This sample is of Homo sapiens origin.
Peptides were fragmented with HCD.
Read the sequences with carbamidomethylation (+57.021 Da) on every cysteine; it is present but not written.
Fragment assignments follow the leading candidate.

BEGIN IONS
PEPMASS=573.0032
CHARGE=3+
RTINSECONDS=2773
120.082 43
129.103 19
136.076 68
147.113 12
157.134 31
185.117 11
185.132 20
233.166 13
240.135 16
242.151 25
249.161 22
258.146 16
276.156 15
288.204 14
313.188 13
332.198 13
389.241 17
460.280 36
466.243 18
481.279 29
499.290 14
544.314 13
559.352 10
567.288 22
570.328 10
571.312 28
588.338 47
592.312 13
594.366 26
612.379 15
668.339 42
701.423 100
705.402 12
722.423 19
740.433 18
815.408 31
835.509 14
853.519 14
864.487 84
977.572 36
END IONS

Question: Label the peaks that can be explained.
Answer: 147.11 = y1, 276.16 = y2, 389.24 = y3, 460.28 = y4, 588.34 = y5, 701.42 = y6, 864.49 = y7, 977.57 = y8, 258.15 = b2, 499.29 = b4, 612.38 = b5, 740.43 = b6, 853.52 = b7, 129.10 = y1-H2O, 570.33 = y5-H2O, 571.31 = y5-NH3, 544.31 = y9-H2O++, 240.14 = b2-H2O, 481.28 = b4-H2O, 594.37 = b5-H2O, 722.42 = b6-H2O, 835.51 = b7-H2O, 242.15 = int. QL, 313.19 = int. LQA, 136.08 = Imm-Y

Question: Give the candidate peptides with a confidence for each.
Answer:
1. [Acetyl]-SKQLLQLYLQALEK - almost certain